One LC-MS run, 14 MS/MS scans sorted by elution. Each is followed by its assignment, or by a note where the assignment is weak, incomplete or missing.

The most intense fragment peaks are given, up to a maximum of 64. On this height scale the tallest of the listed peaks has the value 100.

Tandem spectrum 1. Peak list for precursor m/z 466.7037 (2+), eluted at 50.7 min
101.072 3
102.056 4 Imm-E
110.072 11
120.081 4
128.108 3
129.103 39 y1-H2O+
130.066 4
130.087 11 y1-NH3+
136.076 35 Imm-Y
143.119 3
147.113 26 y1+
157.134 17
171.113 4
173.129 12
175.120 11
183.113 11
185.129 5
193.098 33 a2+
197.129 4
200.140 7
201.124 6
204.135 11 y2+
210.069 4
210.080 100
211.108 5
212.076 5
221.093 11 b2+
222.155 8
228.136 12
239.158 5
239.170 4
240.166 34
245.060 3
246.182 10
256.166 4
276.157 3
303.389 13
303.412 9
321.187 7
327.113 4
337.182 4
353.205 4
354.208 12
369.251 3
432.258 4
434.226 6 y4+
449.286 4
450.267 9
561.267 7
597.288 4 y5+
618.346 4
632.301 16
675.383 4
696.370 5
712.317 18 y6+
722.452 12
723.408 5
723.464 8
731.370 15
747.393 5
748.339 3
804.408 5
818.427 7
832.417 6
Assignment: GYDYTEGK
How sure: near certain
Runners-up: none
Molecular formula: C41H57N9O16 | Calculated mass: 931.3923 Da | Matched intensity: 30% | Protein match: ATP synthase subunit gamma, mitochondrial (ATPsyngamma, O01666) | Specificity: one end was not made by the enzyme | Stretches of unproven order: G1-Y2, T5-E6

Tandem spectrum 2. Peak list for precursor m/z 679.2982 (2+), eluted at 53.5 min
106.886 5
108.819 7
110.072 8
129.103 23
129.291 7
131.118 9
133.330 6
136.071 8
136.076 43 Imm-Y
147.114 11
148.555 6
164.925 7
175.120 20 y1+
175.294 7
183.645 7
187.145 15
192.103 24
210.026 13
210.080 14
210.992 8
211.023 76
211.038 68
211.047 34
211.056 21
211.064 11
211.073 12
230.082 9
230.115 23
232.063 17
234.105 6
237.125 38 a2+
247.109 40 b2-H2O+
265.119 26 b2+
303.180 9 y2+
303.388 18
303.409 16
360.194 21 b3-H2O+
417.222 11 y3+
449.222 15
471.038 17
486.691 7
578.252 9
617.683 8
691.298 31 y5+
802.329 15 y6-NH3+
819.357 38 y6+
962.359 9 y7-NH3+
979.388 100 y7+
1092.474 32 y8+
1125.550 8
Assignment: YTIC(+57.02)QNC(+57.02)NQR as its M+1 isotope
How sure: near certain
Runners-up: none
Molecular formula: C53H85N19O19S2 | Calculated mass: 1355.5711 Da | Matched intensity: 44% | Protein match: Iron-sulfur cluster transfer protein Nubpl (Nubpl, Q9V9M8) | Stretches of unproven order: Y1-T2, N6-C7

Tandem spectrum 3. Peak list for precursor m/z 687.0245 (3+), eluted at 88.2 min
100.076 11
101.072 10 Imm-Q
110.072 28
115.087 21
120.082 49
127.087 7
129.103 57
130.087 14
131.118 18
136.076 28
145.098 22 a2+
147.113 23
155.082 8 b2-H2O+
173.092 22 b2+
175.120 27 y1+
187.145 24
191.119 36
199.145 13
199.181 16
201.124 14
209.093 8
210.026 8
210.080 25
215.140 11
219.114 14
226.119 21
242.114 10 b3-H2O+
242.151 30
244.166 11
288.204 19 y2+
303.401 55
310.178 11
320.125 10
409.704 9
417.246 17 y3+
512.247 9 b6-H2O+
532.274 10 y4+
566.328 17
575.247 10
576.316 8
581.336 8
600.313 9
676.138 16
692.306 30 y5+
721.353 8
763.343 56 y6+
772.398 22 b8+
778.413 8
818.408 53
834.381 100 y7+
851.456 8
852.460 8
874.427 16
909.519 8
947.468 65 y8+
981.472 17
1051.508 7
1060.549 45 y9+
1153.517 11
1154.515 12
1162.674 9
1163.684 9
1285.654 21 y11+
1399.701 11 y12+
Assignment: ATSGNVKNPQLLAAC(+57.02)DELR as its M+2 isotope
How sure: near certain
Runners-up: none
Molecular formula: C85H145N27O30S | Calculated mass: 2056.0371 Da | Matched intensity: 38% | Protein match: Cysteine--tRNA ligase (CysRS-m, Q7K3P0) | Stretches of unproven order: A1-T2, S3-K7, P9-Q10

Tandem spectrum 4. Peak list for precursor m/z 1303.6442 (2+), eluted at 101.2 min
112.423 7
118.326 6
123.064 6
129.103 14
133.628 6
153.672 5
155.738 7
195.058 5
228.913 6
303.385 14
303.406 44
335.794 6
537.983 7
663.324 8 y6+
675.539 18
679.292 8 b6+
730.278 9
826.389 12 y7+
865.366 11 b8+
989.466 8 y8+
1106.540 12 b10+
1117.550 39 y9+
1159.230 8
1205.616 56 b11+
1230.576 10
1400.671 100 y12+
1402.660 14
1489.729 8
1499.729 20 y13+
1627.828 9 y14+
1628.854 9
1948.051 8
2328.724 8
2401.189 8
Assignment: VESDTFGELKVPADKYYGAQTMR as its M+1 isotope
How sure: very likely
Runners-up: none
Molecular formula: C115H177N29O38S | Calculated mass: 2604.2530 Da | Matched intensity: 55% | Protein match: fumarate hydratase (Fum1, Q8SXM1) | Stretches of unproven order: V1-F6, G7-E8, P12-D14, G18-R23

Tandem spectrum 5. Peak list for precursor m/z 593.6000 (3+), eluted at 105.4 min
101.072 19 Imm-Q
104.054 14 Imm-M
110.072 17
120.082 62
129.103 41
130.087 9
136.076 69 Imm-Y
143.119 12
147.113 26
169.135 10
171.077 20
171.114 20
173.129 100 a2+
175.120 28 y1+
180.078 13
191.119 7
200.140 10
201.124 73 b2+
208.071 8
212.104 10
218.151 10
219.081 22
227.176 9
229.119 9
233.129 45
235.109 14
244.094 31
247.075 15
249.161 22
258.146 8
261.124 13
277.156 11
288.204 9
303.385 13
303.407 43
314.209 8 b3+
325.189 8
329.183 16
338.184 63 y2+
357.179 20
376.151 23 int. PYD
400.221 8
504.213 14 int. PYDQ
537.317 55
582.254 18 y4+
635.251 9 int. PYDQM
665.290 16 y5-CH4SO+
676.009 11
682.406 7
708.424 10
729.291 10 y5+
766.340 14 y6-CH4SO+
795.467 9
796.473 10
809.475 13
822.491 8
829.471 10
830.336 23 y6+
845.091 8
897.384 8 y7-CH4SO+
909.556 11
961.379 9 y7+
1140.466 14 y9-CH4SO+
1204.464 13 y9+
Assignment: SLLPYDQMTM(+15.99)EDYR as its M+1 isotope
How sure: near certain
Runners-up: none
Molecular formula: C76H116N18O27S2 | Calculated mass: 1776.7699 Da | Matched intensity: 42% | Protein match: ATP synthase subunit d, mitochondrial (ATPsynD, Q24251) | Stretches of unproven order: S1-L2, P4-Y5, D6-Q7, E11-D12

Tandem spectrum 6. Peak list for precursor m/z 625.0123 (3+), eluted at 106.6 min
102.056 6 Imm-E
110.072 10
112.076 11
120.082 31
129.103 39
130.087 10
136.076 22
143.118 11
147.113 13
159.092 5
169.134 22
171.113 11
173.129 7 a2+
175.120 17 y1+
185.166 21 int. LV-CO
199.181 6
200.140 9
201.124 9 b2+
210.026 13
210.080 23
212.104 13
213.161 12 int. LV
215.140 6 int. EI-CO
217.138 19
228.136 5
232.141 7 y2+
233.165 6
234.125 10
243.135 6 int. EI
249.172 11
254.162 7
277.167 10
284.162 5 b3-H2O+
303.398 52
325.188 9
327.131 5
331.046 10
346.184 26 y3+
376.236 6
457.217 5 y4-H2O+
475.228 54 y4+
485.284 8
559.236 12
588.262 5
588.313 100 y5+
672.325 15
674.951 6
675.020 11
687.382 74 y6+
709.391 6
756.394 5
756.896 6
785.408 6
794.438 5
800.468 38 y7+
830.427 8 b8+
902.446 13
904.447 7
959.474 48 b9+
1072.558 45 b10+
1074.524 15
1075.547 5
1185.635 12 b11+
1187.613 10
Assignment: LSTVKDADEILVLENGR as its M+1 isotope
How sure: near certain
Runners-up: none
Molecular formula: C80H138N22O29 | Calculated mass: 1871.0000 Da | Matched intensity: 49% | Stretches of unproven order: L1-S2, T3-D8

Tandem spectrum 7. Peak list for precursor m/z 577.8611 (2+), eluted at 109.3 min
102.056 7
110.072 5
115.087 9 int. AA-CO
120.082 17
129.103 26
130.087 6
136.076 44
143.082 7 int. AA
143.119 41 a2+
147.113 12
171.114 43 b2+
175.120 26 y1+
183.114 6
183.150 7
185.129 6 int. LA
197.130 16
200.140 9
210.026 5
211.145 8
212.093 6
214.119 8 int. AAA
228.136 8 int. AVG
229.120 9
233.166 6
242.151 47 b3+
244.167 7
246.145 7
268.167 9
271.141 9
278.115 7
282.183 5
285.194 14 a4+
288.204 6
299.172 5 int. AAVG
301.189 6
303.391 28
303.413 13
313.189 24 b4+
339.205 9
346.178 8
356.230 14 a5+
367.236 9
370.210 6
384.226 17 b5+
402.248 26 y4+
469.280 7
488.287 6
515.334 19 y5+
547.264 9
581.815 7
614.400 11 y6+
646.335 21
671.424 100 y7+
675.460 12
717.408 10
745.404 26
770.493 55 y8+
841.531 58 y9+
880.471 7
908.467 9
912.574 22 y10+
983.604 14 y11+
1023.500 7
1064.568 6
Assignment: GLAAAVGVLGVAR as its M+1 isotope
How sure: near certain
Runners-up: none
Molecular formula: C51H92N16O14 | Calculated mass: 1152.6979 Da | Matched intensity: 56% | Protein match: GEO09656p1 (Dmel\CG31360, Q8MZ28) | Stretches of unproven order: G1-L2, G10-A12

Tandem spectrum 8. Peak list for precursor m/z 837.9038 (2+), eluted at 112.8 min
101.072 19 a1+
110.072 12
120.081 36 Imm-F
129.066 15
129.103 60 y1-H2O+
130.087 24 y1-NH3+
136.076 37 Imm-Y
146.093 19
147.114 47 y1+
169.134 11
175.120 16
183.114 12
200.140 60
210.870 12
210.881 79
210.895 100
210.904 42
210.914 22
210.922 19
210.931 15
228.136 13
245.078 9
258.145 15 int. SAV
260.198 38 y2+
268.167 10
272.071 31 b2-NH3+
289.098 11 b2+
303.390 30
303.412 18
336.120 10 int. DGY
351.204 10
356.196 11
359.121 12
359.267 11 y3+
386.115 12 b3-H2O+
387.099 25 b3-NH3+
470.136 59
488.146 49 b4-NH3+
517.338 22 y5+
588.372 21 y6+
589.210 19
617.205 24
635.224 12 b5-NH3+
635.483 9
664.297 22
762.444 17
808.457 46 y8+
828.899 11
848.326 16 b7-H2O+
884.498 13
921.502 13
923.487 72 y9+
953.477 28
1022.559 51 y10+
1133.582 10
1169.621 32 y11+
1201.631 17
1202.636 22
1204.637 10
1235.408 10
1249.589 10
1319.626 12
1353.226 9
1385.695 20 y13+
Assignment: QC(+57.02)DTFVDGYASAVLK as its M+1 isotope
How sure: near certain
Runners-up: none
Molecular formula: C73H112N18O25S | Calculated mass: 1672.7767 Da | Matched intensity: 45% | Protein match: BcDNA.GH08312 (Sap-r, Q9Y125) | Stretches of unproven order: Q1-C2, D3-T4, G8-Y9, S11-A12

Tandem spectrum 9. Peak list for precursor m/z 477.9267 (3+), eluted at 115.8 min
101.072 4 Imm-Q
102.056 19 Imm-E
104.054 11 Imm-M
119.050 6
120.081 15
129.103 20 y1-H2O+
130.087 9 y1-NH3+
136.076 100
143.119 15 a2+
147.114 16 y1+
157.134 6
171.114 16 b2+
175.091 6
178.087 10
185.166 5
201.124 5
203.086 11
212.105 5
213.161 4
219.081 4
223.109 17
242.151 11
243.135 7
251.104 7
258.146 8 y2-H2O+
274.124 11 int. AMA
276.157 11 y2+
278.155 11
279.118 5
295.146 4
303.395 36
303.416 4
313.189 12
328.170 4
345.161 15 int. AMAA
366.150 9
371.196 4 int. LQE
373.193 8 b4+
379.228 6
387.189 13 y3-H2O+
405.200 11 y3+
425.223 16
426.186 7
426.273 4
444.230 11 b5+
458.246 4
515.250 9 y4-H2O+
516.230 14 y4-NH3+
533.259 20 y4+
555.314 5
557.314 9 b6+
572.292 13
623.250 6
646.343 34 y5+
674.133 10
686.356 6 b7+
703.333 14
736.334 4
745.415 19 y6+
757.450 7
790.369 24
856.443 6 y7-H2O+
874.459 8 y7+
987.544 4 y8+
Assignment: VAMAALEVLQEEK as its M+1 isotope
How sure: near certain
Runners-up: none
Molecular formula: C62H107N15O21S | Calculated mass: 1429.7487 Da | Matched intensity: 44% | Protein match: Ornithine aminotransferase, mitochondrial (Oat, Q9VW26) | Stretches of unproven order: V1-A2, M3-A4

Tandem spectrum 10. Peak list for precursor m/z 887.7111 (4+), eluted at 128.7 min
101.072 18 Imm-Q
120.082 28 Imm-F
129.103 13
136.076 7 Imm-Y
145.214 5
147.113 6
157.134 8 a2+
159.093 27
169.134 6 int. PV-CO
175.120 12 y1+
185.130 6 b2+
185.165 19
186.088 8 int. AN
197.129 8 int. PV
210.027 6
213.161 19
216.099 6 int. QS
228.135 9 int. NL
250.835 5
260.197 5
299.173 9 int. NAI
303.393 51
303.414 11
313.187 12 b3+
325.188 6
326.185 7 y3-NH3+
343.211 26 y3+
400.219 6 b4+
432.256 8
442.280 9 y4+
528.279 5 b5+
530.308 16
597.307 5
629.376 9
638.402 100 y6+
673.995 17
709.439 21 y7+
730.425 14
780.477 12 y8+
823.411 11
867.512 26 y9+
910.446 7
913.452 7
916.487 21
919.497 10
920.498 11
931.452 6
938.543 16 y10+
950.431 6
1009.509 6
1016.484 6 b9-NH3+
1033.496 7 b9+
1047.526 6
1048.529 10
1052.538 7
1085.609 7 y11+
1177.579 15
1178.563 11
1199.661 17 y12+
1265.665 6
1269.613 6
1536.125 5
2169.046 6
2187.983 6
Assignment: AIQSQYDNLGGSSQSINGGVANAINFASAAPVVPAR as its M+3 isotope
How sure: likely
Runners-up: AIQSQYDNLGGSSQSIN(+0.98)GGVANAINFASAAPVVPAR as its M+2 isotope [long shot]
Deamidation and a 13C precursor both add about 1 Da.
Protein match: RT02919p (TwdlO, Q9VBD8)

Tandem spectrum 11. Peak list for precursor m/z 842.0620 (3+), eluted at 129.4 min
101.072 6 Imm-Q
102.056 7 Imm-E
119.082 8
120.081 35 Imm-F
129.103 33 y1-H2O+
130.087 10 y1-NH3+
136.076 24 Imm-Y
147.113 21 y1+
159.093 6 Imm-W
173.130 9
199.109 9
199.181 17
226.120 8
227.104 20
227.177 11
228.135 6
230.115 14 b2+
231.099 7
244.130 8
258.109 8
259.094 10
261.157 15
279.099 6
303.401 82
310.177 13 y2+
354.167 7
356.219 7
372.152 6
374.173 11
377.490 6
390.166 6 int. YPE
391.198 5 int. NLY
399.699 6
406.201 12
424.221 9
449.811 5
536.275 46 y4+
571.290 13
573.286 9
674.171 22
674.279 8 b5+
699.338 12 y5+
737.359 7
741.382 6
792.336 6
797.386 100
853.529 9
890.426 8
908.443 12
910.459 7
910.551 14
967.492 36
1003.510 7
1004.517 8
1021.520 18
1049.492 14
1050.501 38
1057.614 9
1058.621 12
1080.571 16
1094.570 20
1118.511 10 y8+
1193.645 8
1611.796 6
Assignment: TQEEWVQEFNLYQQYPEYK as its M+2 isotope
How sure: very likely
Runners-up: none
Molecular formula: C117H160N26O37 | Calculated mass: 2521.1438 Da | Matched intensity: 27% | Protein match: RE54691p (Dmel\CG3803, Q9W1F5) | Stretches of unproven order: T1-Q2, E3-W5, V6-L11, Y12-Q14, P16-E17

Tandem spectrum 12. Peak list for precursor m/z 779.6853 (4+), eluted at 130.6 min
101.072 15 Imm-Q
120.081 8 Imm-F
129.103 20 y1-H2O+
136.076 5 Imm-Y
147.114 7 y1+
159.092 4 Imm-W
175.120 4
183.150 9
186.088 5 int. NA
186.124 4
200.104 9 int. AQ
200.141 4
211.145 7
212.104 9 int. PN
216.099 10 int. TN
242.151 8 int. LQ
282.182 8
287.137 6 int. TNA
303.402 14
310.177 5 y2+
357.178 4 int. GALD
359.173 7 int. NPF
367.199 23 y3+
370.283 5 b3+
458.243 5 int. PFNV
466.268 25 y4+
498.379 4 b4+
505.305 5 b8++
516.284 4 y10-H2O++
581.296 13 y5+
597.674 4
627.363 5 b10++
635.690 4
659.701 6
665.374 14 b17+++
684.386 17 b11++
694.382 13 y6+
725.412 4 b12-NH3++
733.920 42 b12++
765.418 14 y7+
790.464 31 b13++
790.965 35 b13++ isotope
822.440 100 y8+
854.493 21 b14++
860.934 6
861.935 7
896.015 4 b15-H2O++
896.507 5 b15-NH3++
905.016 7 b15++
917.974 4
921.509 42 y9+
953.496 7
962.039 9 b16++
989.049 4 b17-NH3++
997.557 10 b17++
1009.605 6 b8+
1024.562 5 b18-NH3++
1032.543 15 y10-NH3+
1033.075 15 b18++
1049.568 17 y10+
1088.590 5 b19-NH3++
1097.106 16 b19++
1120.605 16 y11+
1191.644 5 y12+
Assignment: KLKKPNWNPFNVLQTNAAQVGALDVGYK as its M+2 isotope
How sure: near certain
Runners-up: none
Molecular formula: C143H225N39O39 | Calculated mass: 3112.6822 Da | Matched intensity: 89% | Stretches of unproven order: K1-K3, P5-N8, P9-F10

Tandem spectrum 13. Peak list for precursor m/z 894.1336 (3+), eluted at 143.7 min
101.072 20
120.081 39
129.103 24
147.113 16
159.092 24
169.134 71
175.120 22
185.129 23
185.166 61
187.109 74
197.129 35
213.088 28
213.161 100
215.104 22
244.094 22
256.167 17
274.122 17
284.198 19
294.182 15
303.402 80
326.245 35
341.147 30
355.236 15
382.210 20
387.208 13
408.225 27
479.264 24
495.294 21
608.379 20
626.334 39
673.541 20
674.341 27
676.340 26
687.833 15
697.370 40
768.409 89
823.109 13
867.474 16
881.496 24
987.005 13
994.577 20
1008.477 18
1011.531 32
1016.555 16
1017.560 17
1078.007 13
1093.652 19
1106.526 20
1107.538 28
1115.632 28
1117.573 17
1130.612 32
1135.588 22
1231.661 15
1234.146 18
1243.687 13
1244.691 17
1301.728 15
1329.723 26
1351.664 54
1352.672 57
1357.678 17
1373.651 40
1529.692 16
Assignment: no confident match

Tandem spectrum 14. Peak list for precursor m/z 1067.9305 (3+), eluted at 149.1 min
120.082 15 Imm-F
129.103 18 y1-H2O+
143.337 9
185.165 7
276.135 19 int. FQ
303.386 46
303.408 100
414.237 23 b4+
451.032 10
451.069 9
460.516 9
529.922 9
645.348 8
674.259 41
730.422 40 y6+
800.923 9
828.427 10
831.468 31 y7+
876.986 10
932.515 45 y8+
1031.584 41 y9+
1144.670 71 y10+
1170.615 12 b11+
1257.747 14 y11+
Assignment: DGKLPLTSQMVAGGLAGAFQIIVTTPMELLK as its M+2 isotope
How sure: very likely
Runners-up: none
Molecular formula: C144H243N35O42S2 | Calculated mass: 3198.7396 Da | Matched intensity: 54% | Protein match: Mitochondrial glutamate carrier 2 (GC1, Q9VGF7) | Stretches of unproven order: D1-L4, P5-V11, A12-Q20, P26-K31

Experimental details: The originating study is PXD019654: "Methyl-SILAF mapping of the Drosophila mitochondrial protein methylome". Organism: Drosophila melanogaster. The protease used was trypsin. The fragments were produced by HCD.